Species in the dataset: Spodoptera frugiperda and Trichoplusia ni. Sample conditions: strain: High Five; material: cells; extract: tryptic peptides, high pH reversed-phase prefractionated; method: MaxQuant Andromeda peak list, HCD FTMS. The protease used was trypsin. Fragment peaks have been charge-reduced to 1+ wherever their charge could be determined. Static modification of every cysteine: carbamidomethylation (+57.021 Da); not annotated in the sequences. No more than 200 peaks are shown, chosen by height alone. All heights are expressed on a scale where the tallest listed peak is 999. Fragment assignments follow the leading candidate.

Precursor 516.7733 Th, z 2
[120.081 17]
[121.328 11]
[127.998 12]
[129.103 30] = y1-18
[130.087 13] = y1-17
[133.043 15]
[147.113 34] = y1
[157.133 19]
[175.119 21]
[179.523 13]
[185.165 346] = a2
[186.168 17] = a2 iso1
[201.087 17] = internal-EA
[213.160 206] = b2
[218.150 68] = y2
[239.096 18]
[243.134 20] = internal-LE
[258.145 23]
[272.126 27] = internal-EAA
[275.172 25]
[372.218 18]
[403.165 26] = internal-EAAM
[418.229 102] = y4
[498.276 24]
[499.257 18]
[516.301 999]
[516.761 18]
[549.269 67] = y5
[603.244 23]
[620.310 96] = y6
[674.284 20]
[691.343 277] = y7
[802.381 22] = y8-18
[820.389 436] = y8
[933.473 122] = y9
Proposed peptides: {"VLEAAMAEAK": "99%"}
Elemental formula: C44H77N11O15S; Theoretical neutral mass: 1031.5321 Da; Precursor mass error: -0.1 ppm; Intensity explained: 60%; Cleavages seen: 8 of 9; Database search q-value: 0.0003